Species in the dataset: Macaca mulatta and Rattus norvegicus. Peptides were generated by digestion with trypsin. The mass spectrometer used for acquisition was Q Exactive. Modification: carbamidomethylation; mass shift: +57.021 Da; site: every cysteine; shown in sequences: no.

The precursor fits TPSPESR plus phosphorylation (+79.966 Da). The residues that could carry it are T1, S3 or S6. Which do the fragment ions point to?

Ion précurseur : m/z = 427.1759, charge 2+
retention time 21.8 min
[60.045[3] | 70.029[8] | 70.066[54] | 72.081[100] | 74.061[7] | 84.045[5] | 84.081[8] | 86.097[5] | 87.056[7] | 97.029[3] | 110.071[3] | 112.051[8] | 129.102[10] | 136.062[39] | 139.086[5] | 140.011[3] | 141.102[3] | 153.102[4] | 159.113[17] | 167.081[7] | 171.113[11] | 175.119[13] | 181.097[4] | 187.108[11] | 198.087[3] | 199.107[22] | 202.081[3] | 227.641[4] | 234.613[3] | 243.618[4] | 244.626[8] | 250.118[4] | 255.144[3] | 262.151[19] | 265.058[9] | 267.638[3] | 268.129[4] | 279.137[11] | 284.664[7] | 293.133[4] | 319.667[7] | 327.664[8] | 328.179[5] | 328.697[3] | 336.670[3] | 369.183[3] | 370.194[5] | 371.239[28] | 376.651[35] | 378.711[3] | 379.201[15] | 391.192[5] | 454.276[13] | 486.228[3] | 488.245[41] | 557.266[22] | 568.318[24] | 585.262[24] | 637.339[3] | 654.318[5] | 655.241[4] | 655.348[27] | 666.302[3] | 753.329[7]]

ion(s): b2 at 199.107, y6(2+) at 376.651 and y5 at 655.241 | fits: S3 | does not fit: T1. S3 accounts for y4(2+) at 244.626, y2 at 262.151 and y4 at 488.245, which S6 cannot do. S3 is the modified position, so the peptide reads TPS(+79.97)PESR.

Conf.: 0.99
Fragment ions:
m/z 60.045: imm(S)
m/z 70.066: imm(P)
m/z 74.061: a1
m/z 84.045: imm(E-18)
m/z 171.113: a2
m/z 175.119: y1
m/z 181.097: b2-18
m/z 199.107: b2
m/z 244.626: y4(2+)
m/z 262.151: y2
m/z 268.129: b3-98
m/z 279.137: y5-98(2+)
m/z 327.664: y6-98(2+)
m/z 376.651: y6(2+)
m/z 391.192: y3
m/z 488.245: y4
m/z 557.266: y5-98
m/z 654.318: y6-98
m/z 655.241: y5